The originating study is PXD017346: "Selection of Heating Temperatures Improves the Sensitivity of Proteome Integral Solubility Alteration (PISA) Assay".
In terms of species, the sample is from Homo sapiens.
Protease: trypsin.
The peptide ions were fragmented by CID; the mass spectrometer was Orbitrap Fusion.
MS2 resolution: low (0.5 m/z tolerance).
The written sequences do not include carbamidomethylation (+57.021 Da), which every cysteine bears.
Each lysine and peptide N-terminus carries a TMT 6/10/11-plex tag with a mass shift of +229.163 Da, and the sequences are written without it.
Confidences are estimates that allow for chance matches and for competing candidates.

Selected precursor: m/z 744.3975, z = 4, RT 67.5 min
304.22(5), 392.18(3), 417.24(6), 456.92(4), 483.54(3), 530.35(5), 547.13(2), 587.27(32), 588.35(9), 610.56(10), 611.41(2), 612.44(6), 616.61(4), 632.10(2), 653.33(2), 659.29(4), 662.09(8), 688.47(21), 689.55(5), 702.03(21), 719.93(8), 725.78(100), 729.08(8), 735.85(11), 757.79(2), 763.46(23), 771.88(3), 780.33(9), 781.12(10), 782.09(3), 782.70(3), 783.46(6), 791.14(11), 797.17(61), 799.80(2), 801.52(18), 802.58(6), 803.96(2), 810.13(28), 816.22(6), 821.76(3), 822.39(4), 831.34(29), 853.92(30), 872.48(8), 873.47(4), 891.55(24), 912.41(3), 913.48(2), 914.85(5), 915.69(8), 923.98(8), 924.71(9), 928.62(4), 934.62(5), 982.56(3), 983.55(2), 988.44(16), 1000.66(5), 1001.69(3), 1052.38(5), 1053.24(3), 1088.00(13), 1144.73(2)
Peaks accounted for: 725.78 [y18^3]; 587.27 [y5]; 831.34 [b12^2]; 688.47 [y6]; 801.52 [y7]; 988.44 [b14^2]; 1088.00 [y18^2 or b16^2]; 588.35 [y5 iso1]; 780.33 [b11^2]; 872.48 [y8]; 923.98 [b13^2]; 802.58 [y7 iso1]; 417.24 [y3]; 689.55 [y6 iso1]; 530.35 [y4]; 1000.66 [y9]; 304.22 [y2]; 928.62 [b6]; 873.47 [y8 iso1]; 1001.69 [y9 iso1]; 982.56 [y9-H2O]
Proposed peptides:
#1 IINTEQYMHSLTWQQALTGLLER, 99%
Modifications: only the fixed ones
Molecular formula: C130[13C]4H213N34[15N]O39S
Theoretical neutral mass: 2973.5585 Da
Precursor mass error: +0.8 ppm
Intensity explained: 46%
Source protein: 5'-nucleotidase domain-containing protein 2 (NT5DC2, Q9H857)
Taxon: Homo sapiens